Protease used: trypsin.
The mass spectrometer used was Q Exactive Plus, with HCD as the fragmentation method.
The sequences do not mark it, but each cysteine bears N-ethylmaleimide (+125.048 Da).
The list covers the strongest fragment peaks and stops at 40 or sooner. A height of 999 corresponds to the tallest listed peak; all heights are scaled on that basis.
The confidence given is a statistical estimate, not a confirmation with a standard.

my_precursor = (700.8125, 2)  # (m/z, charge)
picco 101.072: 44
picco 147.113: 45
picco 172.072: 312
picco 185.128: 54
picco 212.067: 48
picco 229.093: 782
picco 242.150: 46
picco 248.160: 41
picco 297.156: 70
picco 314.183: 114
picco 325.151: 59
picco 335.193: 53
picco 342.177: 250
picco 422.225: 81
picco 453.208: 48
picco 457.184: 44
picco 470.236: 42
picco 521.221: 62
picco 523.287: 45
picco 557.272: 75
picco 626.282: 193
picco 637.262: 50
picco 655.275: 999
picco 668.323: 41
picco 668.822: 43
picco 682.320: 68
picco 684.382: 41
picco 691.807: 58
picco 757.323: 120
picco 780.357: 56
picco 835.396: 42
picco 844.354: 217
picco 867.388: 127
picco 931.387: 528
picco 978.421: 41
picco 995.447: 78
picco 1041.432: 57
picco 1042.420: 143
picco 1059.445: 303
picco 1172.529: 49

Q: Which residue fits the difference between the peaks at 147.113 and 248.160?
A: Between the peaks lies a gap of 101.047, matching threonine (T), for which the residue mass is 101.048.

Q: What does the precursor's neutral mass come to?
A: Using (m/z − 1.00728) × 2, the mass is 1399.610 Da.

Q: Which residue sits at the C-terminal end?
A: The residue is lysine (K).

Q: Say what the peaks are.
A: 101.072 (imm Q), 147.113 (y1), 172.072 (b2), 212.067 (b3-NH3), 229.093 (b3), 242.150 (LQ internal), 248.160 (y2), 314.183 (a4), 325.151 (b4-NH3), 335.193 (y3), 342.177 (b4), 422.225 (y4), 453.208 (b5-NH3), 470.236 (b5), 521.221 (y10-H2O^2), 557.272 (b6), 626.282 (y6), 691.807 (parent-H2O^2), 757.323 (y7), 780.357 (y8-CH4SO), 844.354 (y8), 867.388 (y9-CH4SO), 931.387 (y9), 995.447 (y10-CH4SO), 1041.432 (y10-H2O), 1042.420 (y10-NH3), 1059.445 (y10), 1172.529 (y11)

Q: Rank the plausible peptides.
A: NGGLQSSMGM(ox)SSTK
Match probability: 0.98
Runners-up: none found

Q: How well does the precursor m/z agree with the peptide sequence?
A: A theoretical m/z of 700.8109 puts the error at +2.3 ppm.